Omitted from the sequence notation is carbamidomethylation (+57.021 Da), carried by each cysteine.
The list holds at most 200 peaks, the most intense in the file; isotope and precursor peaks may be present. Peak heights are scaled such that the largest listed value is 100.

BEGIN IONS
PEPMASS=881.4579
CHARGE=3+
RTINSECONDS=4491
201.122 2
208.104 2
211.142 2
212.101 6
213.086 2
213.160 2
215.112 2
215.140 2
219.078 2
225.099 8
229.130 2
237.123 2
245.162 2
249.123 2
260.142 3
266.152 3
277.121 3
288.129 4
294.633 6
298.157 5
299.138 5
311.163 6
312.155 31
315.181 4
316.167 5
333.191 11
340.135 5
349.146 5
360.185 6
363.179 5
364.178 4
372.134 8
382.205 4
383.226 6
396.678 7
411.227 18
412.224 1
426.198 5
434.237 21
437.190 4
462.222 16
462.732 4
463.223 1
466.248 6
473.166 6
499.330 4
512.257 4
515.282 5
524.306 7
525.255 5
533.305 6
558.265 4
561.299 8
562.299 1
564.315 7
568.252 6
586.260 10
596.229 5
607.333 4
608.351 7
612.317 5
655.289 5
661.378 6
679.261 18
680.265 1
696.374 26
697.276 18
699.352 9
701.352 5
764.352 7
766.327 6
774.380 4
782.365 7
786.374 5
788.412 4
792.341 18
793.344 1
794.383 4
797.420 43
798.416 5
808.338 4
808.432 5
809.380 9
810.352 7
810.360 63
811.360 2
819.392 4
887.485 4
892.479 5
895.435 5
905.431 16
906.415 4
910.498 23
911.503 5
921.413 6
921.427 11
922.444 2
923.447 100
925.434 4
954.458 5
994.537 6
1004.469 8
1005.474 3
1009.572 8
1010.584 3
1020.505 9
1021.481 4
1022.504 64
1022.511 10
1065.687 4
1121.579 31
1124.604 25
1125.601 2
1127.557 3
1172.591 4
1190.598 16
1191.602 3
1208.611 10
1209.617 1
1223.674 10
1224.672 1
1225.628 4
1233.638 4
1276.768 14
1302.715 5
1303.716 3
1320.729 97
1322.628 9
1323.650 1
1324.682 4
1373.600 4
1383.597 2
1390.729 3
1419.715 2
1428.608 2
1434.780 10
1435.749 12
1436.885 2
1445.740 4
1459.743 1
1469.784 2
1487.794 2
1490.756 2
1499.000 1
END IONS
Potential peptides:
#1 HSPNCTLIVVSNPVDVLTYVTWK 99%
Modifications: only the fixed ones | Calculated mass: 2641.3574 Da | Matched intensity: 64% | Bond coverage: 18 of 22 | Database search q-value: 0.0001 | Observed mass: 2641.352 Da | Stretches of unproven order: H1-S2, P3-C5, W22-K23
Annotation:
- 923.447: b8+
- 1320.729: y11+
- 810.360: b7+
- 797.420: y6+
- 1121.579: b10+
- 312.155: internal PVD
- 696.374: y5+
- 1124.604: y9+
- 910.498: y7+
- 434.237: y3+
- 697.276: b6+
- 679.261: b6-H2O+
- 792.341: b7-H2O+
- 411.227: internal PVDV
- 462.222: b8++
- 1190.598: b11-H2O+
- 905.431: b8-H2O+
- 333.191: y2+
- 1223.674: y10+
- 1434.780: y12+
- 1208.611: b11+
- 1022.511: b9+
- 699.352: internal PNCTLI
- 1322.628: b12+
- 561.299: b10++
- 372.134: internal PNC
- 1009.572: y8+
- 225.099: b2+
- 524.306: internal PVDVL
- 396.678: b7-H2O++
- 782.365: a7+
- 533.305: y4+
- 349.146: b6++
- 911.503: y7+ isotope
- 299.138: internal SPN
- 426.198: internal NPVD
- 1302.715: y11-H2O+
- 316.167: y2-NH3+
- 701.352: b13-H2O++
- 340.135: b6-H2O++
- 596.229: b5+
- 892.479: y7-H2O+
- 315.181: y2-H2O+
- 906.415: b8-NH3+
- 1191.602: b11-H2O+ isotope
- 1303.716: y11-H2O+ isotope
- 201.122: internal VT
- 215.140: internal TL
- 1419.715: b13+
- 811.360: b7+ isotope
- 1125.601: y9+ isotope
- 213.160: internal IV
- 1224.672: y10+ isotope
- 680.265: b6-H2O+ isotope
- 793.344: b7-H2O+ isotope
- 1209.617: b11+ isotope

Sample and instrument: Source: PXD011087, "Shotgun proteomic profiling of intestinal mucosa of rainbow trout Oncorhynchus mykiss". The sample material stems from Oncorhynchus mykiss. Sample details: material: posterior intestinal mucosa; treatment: mock exposure (sterile tryptic soya broth); time: 3 days post exposure; extract: FASP tryptic digest. Proteins were cut into peptides with trypsin. Tandem mass spectra were obtained on TripleTOF 5600.